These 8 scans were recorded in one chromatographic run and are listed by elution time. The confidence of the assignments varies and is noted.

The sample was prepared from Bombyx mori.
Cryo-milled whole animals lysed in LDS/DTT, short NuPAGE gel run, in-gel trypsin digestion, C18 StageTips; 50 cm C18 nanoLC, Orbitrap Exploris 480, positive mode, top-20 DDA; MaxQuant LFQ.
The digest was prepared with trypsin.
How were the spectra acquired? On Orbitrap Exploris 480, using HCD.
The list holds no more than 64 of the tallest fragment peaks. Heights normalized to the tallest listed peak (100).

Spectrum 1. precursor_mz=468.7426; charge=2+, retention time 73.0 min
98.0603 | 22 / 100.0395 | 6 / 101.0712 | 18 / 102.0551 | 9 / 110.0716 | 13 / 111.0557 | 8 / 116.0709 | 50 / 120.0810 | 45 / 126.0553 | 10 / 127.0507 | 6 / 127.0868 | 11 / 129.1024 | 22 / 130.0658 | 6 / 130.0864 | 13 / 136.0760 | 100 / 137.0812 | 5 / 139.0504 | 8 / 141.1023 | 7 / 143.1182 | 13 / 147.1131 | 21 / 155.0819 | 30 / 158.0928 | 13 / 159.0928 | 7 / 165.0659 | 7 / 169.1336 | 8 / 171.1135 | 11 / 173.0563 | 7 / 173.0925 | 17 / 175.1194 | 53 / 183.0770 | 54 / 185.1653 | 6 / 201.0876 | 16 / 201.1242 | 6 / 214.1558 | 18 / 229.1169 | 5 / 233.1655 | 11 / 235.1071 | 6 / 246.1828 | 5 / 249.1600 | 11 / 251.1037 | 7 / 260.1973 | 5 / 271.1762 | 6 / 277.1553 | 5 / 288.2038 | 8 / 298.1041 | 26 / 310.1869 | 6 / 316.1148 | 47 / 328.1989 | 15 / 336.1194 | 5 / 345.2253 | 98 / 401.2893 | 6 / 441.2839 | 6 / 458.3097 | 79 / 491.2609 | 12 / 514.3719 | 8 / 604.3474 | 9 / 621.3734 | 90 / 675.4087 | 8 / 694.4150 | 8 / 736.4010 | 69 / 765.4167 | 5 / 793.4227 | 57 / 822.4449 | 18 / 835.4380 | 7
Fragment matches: 175.1194: y(1) | 288.2038: y(2) | 345.2253: y(3) | 458.3097: y(4) | 621.3734: y(5) | 736.4010: y(6) | 793.4227: y(7) | 201.0876: b(2) | 316.1148: b(3) | 158.0928: y(1)-NH3 | 271.1762: y(2)-NH3 | 328.1989: y(3)-NH3 | 441.2839: y(4)-NH3 | 604.3474: y(5)-NH3 | 183.0770: b(2)-H2O | 298.1041: b(3)-H2O | 116.0709: a(1) | 173.0925: a(2) | 143.1182: int. IG-CO | 171.1135: int. IG | 173.0563: int. GD | 249.1600: int. YI-CO | 277.1553: int. YI | 336.1194: int. GDY | 136.0760: Y immonium | 137.0812: Y immonium iso1
Peptide matches:
* [Acetyl]-TGDYIGLR - 90%

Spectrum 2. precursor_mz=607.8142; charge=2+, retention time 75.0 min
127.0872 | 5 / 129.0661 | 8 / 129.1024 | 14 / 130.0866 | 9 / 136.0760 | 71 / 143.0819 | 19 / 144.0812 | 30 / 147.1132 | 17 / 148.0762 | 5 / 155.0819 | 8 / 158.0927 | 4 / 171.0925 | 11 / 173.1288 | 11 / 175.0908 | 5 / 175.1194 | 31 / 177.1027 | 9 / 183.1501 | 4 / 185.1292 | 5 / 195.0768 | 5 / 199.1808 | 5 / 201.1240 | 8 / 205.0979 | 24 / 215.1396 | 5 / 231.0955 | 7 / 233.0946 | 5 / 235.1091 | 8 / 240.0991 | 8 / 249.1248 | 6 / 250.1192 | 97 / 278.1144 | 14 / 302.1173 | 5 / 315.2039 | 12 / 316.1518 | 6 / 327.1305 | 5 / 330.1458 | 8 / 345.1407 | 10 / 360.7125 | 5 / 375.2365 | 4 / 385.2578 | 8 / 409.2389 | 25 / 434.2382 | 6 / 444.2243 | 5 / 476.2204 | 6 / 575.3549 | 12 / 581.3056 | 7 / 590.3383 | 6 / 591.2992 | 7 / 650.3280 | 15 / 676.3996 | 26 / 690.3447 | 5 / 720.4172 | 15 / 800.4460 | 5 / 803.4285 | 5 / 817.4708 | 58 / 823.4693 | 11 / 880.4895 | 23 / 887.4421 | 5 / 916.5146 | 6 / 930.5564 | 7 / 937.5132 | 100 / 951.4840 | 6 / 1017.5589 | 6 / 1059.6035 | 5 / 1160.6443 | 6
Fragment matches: 175.1194: y(1) | 375.2365: y(3) | 575.3549: y(5) | 676.3996: y(6) | 823.4693: y(7) | 880.4895: y(8) | 937.5132: y(9) | 278.1144: b(2) | 158.0927: y(1)-NH3 | 250.1192: a(2) | 173.1288: int. SL-CO | 177.1027: int. GF-CO | 201.1240: int. SL | 205.0979: int. GF | 215.1396: int. LT | 249.1248: int. FT | 136.0760: Y immonium
Peptide matches:
* [Carbamidomethyl]-GYGGFTSLTVR - 60%
* other - 40%

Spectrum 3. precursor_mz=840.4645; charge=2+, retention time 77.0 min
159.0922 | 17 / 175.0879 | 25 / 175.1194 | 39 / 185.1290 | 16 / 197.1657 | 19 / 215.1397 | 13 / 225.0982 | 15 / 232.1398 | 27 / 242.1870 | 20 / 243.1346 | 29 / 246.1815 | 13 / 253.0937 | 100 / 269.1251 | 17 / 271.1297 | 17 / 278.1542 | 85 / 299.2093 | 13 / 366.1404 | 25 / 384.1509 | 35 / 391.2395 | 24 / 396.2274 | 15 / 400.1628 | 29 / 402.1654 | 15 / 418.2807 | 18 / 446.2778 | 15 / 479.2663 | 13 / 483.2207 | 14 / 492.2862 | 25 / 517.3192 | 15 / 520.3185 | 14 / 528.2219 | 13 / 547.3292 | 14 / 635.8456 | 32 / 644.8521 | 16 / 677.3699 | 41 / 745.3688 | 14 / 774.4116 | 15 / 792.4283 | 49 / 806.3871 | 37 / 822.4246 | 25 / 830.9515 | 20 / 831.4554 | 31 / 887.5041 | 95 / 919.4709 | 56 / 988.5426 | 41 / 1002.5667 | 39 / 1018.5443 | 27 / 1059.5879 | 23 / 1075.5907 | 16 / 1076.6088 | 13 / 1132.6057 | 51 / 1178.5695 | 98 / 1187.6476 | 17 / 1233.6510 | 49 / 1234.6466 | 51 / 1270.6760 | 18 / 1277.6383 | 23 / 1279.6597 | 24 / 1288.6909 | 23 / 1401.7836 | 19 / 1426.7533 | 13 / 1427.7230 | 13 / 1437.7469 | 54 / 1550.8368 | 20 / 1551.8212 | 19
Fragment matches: 278.1542: y(2) | 391.2395: y(3) | 492.2862: y(4) | 677.3699: y(6) | 887.5041: y(8) | 1075.5907: y(10) | 1132.6057: y(11) | 1233.6510: y(12) | 1437.7469: y(14) | 1550.8368: y(15) | 242.1870: b(2) | 299.2093: b(3) | 446.2778: b(4) | 547.3292: b(5) | 792.4283: b(8) | 1002.5667: b(10) | 1059.5879: b(11) | 1187.6476: b(12) | 1288.6909: b(13) | 644.8521: b(13)++ | 1401.7836: b(14) | 774.4116: b(8)-H2O | 1270.6760: b(13)-H2O | 635.8456: b(13)-H2O++ | 418.2807: a(4) | 831.4554: precursor-NH3++ | 215.1397: int. TI | 396.2274: int. PIGQ | 1234.6466: y(12) iso1
Peptide matches:
* KLGFTGSTPIGQTIMK picked at isotope +1 - 99%

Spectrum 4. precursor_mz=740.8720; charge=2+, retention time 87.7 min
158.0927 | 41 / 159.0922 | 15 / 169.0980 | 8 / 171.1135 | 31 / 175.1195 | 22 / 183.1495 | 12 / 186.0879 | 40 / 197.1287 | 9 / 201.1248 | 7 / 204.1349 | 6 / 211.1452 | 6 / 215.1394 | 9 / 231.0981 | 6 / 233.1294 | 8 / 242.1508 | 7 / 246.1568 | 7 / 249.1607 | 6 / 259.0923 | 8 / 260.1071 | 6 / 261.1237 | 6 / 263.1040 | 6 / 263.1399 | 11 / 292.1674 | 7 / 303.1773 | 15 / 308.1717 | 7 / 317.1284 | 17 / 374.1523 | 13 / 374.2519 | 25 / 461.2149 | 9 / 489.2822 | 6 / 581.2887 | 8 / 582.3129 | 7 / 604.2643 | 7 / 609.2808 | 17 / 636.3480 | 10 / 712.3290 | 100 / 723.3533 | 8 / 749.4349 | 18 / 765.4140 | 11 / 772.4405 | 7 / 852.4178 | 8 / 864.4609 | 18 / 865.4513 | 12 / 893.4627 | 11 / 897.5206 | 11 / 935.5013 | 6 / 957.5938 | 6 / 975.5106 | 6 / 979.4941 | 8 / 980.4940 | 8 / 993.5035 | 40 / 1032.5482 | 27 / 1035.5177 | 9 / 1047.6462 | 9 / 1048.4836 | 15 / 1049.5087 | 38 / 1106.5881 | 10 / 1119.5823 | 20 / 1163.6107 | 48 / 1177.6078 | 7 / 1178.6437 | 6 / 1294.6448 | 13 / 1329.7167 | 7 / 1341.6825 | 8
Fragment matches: 374.2519: y(3) | 489.2822: y(4) | 636.3480: y(5) | 749.4349: y(6) | 864.4609: y(7) | 993.5035: y(8) | 1106.5881: y(9) | 1163.6107: y(10) | 582.3129: y(10)++ | 1294.6448: y(11) | 186.0879: b(2) | 317.1284: b(3) | 374.1523: b(4) | 158.0927: a(2) | 260.1071: int. AMG
Peptide matches:
* NAMGIEDLFDARK picked at isotope +1 - 99%

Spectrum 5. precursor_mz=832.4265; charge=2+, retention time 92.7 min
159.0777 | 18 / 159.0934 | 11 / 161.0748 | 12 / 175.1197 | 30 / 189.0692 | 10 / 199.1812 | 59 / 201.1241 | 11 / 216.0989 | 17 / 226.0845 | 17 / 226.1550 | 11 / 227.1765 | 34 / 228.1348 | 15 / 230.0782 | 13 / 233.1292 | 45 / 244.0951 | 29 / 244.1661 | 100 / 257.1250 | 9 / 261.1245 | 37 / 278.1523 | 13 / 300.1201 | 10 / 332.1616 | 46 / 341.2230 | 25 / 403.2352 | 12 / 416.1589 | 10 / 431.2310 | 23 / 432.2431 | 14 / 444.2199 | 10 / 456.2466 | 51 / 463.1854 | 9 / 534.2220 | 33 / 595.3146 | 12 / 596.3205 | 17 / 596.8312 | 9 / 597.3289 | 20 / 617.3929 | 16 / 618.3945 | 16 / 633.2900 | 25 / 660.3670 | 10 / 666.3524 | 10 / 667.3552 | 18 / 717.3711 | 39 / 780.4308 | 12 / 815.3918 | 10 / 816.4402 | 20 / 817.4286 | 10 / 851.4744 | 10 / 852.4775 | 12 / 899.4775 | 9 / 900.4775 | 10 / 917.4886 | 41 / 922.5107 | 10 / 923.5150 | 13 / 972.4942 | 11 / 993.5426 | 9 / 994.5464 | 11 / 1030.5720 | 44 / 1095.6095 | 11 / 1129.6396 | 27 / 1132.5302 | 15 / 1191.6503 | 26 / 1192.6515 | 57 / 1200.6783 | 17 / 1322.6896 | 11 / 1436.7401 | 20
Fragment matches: 717.3711: y(6) | 816.4402: y(7) | 917.4886: y(8) | 1030.5720: y(9) | 1129.6396: y(10) | 1200.6783: y(11) | 300.1201: b(3) | 463.1854: b(4) | 534.2220: b(5) | 633.2900: b(6) | 899.4775: y(8)-H2O | 228.1348: int. VGA | 257.1250: int. GAQ | 332.1616: int. PYA | 431.2310: int. PYAV | 159.0934: W immonium | 900.4775: y(8)-H2O iso1
Peptide matches:
* SDPYAVITVGAQQWK picked at isotope +1 - 99%

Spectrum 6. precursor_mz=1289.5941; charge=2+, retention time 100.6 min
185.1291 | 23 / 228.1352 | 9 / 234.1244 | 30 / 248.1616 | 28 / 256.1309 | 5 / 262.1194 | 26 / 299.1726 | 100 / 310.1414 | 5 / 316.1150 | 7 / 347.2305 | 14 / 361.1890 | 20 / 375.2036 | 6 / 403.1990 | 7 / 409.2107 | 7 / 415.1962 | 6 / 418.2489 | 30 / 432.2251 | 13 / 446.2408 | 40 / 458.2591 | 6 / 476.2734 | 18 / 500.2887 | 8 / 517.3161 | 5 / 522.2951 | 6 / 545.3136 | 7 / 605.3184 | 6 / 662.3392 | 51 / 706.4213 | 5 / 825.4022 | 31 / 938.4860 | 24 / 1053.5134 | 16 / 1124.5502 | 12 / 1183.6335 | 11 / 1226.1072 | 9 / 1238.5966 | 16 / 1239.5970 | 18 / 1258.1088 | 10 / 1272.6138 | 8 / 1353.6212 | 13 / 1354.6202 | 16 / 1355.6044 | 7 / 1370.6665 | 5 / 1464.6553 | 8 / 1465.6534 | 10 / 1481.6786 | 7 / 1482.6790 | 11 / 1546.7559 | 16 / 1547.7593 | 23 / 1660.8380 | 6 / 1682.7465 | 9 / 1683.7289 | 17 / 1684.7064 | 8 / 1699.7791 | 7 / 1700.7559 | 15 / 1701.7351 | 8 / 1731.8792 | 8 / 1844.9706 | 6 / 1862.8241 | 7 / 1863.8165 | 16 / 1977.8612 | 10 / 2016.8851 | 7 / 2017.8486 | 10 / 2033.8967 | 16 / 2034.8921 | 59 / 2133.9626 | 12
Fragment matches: 248.1616: y(2) | 347.2305: y(3) | 476.2734: y(4) | 605.3184: y(5) | 662.3392: y(6) | 825.4022: y(7) | 938.4860: y(8) | 1053.5134: y(9) | 1124.5502: y(10) | 1238.5966: y(11) | 1353.6212: y(12) | 1481.6786: y(13) | 1862.8241: y(15) | 2033.8967: y(17) | 185.1291: b(2) | 299.1726: b(3) | 446.2408: b(4) | 545.3136: b(5) | 458.2591: y(4)-H2O | 1464.6553: y(13)-NH3 | 418.2489: a(4) | 517.3161: a(5) | 228.1352: int. IN | 234.1244: int. NF-CO | 262.1194: int. NF | 316.1150: int. GEE | 361.1890: int. NFV | 375.2036: int. INF | 1239.5970: y(11) iso1 | 1354.6202: y(12) iso1 | 1465.6534: y(13)-NH3 iso1 | 1482.6790: y(13) iso1
Peptide matches:
* AINFVGNYW[Dioxidation]QDNADLYGEEVTK - 90%

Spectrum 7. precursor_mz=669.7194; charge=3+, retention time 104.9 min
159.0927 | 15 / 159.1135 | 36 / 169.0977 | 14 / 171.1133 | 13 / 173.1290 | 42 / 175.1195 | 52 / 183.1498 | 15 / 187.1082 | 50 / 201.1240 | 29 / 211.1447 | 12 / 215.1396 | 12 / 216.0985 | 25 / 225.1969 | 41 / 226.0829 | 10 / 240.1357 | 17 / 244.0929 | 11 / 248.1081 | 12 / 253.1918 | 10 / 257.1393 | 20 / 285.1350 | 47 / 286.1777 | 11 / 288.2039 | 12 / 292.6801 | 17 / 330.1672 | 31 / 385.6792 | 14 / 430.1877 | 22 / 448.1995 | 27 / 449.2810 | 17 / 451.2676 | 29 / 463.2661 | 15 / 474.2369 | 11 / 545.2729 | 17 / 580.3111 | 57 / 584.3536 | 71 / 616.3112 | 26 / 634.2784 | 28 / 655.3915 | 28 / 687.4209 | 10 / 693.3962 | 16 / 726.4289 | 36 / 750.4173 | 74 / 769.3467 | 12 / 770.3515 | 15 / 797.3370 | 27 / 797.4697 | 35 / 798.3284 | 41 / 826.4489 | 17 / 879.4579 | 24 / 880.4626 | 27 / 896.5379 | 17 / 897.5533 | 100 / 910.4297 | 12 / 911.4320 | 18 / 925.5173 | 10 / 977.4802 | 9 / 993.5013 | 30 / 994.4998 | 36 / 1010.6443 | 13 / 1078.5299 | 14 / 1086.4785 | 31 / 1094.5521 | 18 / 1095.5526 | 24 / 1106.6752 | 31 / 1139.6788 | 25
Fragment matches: 175.1195: y(1) | 584.3536: y(6) | 292.6801: y(6)++ | 655.3915: y(7) | 726.4289: y(8) | 797.4697: y(9) | 896.5379: y(10) | 1106.6752: y(12) | 187.1082: b(2) | 286.1777: b(3) | 169.0977: b(2)-H2O | 159.1135: a(2) | 240.1357: int. PAA | 474.2369: int. PAAYA | 545.2729: int. PAAYAA
Peptide matches:
* SVVPAAYAAAPLVAAAPAVAAR - 90%

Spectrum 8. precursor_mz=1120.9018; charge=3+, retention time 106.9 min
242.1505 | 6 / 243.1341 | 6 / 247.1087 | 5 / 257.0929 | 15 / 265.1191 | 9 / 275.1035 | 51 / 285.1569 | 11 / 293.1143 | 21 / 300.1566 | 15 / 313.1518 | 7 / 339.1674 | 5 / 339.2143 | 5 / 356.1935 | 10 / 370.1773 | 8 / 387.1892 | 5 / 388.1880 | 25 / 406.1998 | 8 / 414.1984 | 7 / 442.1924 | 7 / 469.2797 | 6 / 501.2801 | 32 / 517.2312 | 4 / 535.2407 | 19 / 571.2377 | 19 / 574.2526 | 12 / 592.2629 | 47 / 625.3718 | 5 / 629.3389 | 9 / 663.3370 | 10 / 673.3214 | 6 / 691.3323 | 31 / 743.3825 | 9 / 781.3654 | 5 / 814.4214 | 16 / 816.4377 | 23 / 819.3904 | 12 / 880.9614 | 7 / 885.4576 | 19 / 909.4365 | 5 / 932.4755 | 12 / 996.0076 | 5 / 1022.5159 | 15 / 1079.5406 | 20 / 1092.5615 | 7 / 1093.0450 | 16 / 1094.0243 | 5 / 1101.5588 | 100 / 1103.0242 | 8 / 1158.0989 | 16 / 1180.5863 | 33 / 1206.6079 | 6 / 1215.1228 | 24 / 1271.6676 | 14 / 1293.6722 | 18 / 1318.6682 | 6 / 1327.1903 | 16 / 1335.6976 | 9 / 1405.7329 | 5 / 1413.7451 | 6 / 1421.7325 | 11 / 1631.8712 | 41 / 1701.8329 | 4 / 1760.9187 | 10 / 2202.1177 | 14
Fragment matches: 501.2801: y(4) | 629.3389: y(5) | 743.3825: y(6) | 814.4214: y(7) | 885.4576: y(8) | 1022.5159: y(9) | 1079.5406: y(10) | 1180.5863: y(11) | 1293.6722: y(12) | 1421.7325: y(13) | 1631.8712: y(15) | 816.4377: y(15)++ | 1760.9187: y(16) | 880.9614: y(16)++ | 996.0076: y(18)++ | 2202.1177: y(20) | 1101.5588: y(20)++ | 1158.0989: y(21)++ | 1215.1228: y(22)++ | 1271.6676: y(23)++ | 1335.6976: y(24)++ | 1413.7451: y(26)++ | 293.1143: b(2) | 406.1998: b(3) | 535.2407: b(4) | 592.2629: b(5) | 691.3323: b(6) | 819.3904: b(7) | 932.4755: b(8) | 1092.5615: y(20)-H2O++ | 1093.0450: y(20)-NH3++ | 1206.6079: y(22)-NH3++ | 1327.1903: y(24)-NH3++ | 275.1035: b(2)-H2O | 388.1880: b(3)-H2O | 517.2312: b(4)-H2O | 574.2526: b(5)-H2O | 673.3214: b(6)-H2O | 265.1191: a(2) | 663.3370: a(6) | 242.1505: int. QI | 243.1341: int. LE | 285.1569: int. GVQ | 300.1566: int. LEG | 313.1518: int. PNT | 356.1935: int. QIN | 387.1892: int. SLEG | 414.1984: int. EGVQ | 442.1924: int. PNTE | 469.2797: int. QINL | 571.2377: int. PNTEE
Peptide matches:
* [Acetyl]-YSLEGVQINLPNTEEPLQITGHAANQPQTR - 90%